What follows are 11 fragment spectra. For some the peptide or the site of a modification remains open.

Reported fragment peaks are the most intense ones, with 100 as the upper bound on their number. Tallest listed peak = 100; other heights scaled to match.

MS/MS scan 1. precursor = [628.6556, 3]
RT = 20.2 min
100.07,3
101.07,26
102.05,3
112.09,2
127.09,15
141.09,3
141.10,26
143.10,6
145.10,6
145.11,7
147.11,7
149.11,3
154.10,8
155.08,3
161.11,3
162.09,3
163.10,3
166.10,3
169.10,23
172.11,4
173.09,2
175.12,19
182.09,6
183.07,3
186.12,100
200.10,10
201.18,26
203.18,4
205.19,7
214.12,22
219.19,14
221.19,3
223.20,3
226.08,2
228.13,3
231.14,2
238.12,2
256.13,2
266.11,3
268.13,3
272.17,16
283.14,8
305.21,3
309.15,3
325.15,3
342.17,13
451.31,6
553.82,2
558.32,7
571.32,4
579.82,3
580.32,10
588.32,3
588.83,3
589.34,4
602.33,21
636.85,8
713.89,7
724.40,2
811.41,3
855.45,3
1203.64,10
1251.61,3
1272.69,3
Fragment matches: none made
Top candidate: not identified

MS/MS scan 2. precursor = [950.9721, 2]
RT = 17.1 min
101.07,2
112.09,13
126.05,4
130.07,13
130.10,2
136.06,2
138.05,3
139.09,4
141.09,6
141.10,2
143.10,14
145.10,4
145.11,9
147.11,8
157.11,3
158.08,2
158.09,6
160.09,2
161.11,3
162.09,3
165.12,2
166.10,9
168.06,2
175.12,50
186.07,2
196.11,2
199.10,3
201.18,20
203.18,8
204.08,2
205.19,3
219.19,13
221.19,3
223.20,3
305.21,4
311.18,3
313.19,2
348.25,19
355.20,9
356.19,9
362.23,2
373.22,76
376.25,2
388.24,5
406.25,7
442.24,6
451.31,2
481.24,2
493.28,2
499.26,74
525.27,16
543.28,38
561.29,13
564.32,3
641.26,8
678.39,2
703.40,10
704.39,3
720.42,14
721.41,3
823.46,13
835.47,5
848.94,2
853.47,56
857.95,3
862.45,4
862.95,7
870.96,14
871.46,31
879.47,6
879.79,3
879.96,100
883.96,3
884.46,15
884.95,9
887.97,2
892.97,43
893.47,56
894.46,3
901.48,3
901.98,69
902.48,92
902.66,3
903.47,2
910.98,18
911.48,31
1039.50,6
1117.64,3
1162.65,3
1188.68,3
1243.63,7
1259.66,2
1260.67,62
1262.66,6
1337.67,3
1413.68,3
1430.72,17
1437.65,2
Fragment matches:
101.07 imm. Q
112.09 imm. R-NH3
157.11 y1-H2O
158.09 y1-NH3
175.12 y1
305.21 intact tag
355.20 y3-H2O
356.19 y3-NH3
373.22 y3
406.25 b1
442.24 y4-H3PO4
543.28 y5-H3PO4
564.32 b3
641.26 y5
703.40 b4-NH3
720.42 b4
901.98 precursor-H3PO4++
902.48 precursor-H3PO4++ isotope
1260.67 b9
Top candidate: (+304.21)-TSARPQSIDTS(+79.97)PTR
Confidence: moderate, 75%
Competing matches: another sequence or form [very low, 25%]

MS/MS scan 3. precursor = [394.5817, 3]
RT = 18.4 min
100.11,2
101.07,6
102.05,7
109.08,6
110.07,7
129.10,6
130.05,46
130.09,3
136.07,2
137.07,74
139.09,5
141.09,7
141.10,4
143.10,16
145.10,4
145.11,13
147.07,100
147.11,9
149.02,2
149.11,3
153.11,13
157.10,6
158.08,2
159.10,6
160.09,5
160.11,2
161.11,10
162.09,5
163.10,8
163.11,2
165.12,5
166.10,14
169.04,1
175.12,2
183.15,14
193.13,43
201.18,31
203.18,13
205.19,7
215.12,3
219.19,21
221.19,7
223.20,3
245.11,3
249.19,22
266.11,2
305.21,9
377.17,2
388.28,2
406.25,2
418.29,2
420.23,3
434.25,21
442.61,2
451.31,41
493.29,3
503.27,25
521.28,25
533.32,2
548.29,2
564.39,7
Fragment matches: none made
Top candidate: none found

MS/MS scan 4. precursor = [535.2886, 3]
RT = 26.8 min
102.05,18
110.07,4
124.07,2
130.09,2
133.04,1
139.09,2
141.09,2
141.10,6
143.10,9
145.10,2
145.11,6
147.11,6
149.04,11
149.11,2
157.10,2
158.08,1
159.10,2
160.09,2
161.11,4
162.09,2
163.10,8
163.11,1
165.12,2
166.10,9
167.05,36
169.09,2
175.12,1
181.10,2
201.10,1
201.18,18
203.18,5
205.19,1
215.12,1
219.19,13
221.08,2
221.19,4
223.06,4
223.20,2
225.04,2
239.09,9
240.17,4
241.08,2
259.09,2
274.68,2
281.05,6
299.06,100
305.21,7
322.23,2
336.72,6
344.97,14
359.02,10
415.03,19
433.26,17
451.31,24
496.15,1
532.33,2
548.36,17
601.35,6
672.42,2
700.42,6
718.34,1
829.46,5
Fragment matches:
102.05 imm. E
274.68 y2++
305.21 intact tag
433.26 b1
451.31 y1
532.33 b2
548.36 y2
601.35 b3-H3PO4
700.42 b4-H3PO4
829.46 b5-H3PO4
Top candidate: (+304.21)-QVS(+79.97)VEEPK(+304.21)
Confidence: high, 95%
Competing matches: none
Mods: an iTRAQ 8-plex tag on the N-terminus, phosphorylation on S3 and an iTRAQ 8-plex tag on K8; Precursor error: -2.5 ppm; Matched intensity: 22%; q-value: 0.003; Protein match: RE59932p (Dmel\CG12121, Q9W366); Species: Drosophila melanogaster; Order not fixed by the main ion series: S3-E6

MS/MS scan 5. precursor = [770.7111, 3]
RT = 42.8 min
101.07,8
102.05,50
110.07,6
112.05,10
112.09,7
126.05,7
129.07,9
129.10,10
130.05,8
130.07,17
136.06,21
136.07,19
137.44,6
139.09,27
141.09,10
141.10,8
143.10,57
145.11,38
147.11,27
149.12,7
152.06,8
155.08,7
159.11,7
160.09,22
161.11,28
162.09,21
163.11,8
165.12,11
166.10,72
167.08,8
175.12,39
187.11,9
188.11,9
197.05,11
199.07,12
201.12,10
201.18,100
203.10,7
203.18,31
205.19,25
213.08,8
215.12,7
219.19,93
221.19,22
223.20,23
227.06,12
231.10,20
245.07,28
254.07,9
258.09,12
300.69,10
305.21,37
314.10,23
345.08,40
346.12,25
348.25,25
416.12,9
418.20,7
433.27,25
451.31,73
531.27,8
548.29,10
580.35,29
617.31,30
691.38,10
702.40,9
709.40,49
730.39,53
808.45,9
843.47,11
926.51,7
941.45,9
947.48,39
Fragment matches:
101.07 imm. Q
102.05 imm. E
305.21 intact tag
433.27 b1
451.31 y1
531.27 b2-NH3
548.29 b2
580.35 y2
617.31 b3-H3PO4
691.38 y3-H2O
709.40 y3
730.39 b4-H3PO4
808.45 y4
843.47 b5-H3PO4
941.45 b5
Top candidate: (+304.21)-QDS(+79.97)LLTEDESVEEK(+304.21)
Confidence: high, 95%
Competing matches: none
Mods: an iTRAQ 8-plex tag on the N-terminus, phosphorylation on S3 and an iTRAQ 8-plex tag on K14; Precursor error: -1.0 ppm; Matched intensity: 26%; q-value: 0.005; Protein match: RE52507p (Incenp, Q8IGP7); Species: Drosophila melanogaster; Order not fixed by the main ion series: S3-L5, T6-S10

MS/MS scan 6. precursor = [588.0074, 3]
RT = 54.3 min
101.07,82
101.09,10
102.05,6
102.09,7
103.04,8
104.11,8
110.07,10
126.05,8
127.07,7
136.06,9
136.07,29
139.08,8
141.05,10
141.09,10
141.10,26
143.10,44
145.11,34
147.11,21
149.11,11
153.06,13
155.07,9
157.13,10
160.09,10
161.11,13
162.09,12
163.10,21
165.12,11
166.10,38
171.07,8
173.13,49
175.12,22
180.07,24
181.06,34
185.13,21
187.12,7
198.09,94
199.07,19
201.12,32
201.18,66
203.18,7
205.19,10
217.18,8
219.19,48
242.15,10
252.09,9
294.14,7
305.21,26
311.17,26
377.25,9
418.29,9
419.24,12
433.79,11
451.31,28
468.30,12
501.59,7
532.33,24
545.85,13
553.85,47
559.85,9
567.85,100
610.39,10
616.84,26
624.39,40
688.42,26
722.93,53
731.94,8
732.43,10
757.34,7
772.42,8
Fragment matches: none made
Top candidate: no peptide assigned

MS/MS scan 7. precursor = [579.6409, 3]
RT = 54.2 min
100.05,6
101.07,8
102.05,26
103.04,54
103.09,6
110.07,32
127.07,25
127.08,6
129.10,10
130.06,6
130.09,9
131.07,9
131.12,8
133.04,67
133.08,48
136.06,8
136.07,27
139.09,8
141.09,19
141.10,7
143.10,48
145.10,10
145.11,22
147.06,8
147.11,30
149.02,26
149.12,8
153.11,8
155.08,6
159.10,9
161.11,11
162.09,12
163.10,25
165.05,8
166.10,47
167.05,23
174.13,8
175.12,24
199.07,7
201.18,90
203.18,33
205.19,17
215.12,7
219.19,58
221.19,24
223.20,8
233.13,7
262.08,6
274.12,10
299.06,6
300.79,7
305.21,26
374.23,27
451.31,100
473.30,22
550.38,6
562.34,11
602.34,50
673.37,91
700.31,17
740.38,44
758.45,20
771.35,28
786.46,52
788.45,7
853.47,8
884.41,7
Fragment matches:
102.05 imm. E
133.04 imm. C(cam)
305.21 intact tag
451.31 y1
473.30 b2-H3PO4
562.34 y2-H2O
602.34 b3-H3PO4
673.37 b4-H3PO4
700.31 b3
740.38 y3
771.35 b4
786.46 b5-H3PO4
853.47 y4
884.41 b5
Top candidate: (+304.21)-S(+79.97)VEALLC(+57.02)EK(+304.21)
Confidence: high, 95%
Competing matches: none
Mods: an iTRAQ 8-plex tag on the N-terminus, phosphorylation on S1, carbamidomethylation on C7 and an iTRAQ 8-plex tag on K9; Precursor error: -1.9 ppm; Matched intensity: 36%; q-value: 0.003; Protein match: Bifocal, isoform F (bif, M9PHA0); Species: Drosophila melanogaster; Order not fixed by the main ion series: S1-E3, C7-E8

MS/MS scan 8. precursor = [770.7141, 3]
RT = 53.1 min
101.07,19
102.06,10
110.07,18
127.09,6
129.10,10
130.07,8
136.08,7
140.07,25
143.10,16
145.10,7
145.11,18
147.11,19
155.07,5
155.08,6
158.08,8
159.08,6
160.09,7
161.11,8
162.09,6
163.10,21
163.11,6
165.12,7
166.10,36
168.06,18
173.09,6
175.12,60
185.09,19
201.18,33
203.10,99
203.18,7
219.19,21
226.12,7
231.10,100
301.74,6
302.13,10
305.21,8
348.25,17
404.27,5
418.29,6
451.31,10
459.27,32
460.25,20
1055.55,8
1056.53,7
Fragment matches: none made
Top candidate: unidentified

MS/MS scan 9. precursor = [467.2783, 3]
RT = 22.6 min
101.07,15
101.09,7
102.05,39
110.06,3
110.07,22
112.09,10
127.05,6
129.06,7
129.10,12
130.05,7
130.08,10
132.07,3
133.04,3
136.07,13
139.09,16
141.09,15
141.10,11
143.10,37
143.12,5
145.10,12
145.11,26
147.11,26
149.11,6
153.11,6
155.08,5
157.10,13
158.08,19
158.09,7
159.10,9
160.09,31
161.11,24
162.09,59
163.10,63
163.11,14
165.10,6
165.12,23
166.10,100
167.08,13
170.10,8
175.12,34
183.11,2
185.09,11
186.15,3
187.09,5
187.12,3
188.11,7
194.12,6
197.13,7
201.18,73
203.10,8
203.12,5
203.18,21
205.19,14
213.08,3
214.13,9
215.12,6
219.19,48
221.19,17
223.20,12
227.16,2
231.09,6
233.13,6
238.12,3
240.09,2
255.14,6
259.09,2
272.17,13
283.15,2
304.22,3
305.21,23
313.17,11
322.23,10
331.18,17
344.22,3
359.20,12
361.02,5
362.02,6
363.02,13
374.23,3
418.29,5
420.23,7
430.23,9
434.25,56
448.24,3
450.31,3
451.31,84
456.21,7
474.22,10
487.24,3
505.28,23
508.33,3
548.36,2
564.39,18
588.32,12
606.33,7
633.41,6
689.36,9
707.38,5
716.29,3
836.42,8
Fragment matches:
102.05 imm. E
305.21 intact tag
434.25 b1
451.31 y1
505.28 b2
564.39 y2
588.32 b3-H2O
606.33 b3
689.36 b4-H2O
707.38 b4
836.42 b5
Top candidate: (+304.21)-EATTELK(+304.21)
Confidence: high, 90%
Competing matches: none
Mods: an iTRAQ 8-plex tag on the N-terminus and an iTRAQ 8-plex tag on K7; Precursor error: -3.5 ppm; Matched intensity: 20%; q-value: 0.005; Order not fixed by the main ion series: none

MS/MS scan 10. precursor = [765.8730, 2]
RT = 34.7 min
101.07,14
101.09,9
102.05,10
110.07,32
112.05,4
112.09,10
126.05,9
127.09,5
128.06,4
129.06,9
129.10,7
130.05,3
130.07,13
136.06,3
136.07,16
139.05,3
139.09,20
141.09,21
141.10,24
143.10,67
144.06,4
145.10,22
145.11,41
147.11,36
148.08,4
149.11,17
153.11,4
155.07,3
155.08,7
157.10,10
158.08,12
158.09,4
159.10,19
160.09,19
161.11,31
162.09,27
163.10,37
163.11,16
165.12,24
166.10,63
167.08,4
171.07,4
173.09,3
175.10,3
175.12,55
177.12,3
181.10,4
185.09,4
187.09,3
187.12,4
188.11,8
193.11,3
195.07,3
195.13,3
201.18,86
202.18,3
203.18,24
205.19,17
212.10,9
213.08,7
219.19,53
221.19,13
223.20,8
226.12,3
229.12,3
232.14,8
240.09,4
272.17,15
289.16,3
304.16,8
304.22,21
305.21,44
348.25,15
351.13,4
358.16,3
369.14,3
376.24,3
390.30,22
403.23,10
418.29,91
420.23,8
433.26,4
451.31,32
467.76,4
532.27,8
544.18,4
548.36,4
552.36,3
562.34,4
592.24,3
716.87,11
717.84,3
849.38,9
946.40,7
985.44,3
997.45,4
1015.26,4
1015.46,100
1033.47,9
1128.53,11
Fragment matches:
102.05 imm. E
112.09 imm. R-NH3
158.09 y1-NH3
175.12 y1
304.16 y2
358.16 int EEV
390.30 a1
403.23 y3
418.29 b1
532.27 y4
716.87 precursor-H3PO4++
849.38 y7
1015.46 y9-H3PO4
Top candidate: (+304.21)-IPS(+79.97)STEEVER
Confidence: moderate, 65%
Competing matches: another sequence or form [very low, 35%]

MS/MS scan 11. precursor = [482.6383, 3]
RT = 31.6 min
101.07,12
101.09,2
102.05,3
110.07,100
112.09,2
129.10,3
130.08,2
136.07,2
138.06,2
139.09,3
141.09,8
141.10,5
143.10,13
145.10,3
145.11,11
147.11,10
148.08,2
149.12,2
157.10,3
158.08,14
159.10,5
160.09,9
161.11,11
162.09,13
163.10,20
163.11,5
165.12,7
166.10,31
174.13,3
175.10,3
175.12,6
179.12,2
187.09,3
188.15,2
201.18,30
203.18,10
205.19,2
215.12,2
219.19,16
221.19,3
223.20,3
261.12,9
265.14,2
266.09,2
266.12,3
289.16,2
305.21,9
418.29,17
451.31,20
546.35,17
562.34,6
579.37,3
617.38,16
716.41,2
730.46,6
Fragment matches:
101.07 imm. Q
110.07 imm. H
305.21 intact tag
418.29 b1
451.31 y1
546.35 b2
562.34 y2-NH3
579.37 y2
617.38 b3
730.46 b4
Top candidate: (+304.21)-LQALHQK(+304.21)
Confidence: high, 90%
Competing matches: none
Mods: an iTRAQ 8-plex tag on the N-terminus and an iTRAQ 8-plex tag on K7; Precursor error: -3.1 ppm; Matched intensity: 41%; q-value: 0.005; Protein match: Hsc70Cb, isoform G (Hsp110, M9MSL3); Species: Drosophila melanogaster; Order not fixed by the main ion series: none

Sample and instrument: Sample source (organism): Drosophila melanogaster. The study asks how Wolbachia (wMel) infection changes the phosphoproteome of the male reproductive system of Drosophila melanogaster, in relation to spermatogenesis. Male reproductive systems from Wolbachia-infected flies and uninfected (Wolbachia-free) flies were compared in three biological replicates each using iTRAQ labelling and phosphopeptide enrichment. Digest: trypsin. Spectra were recorded on Q Exactive HF using HCD fragmentation.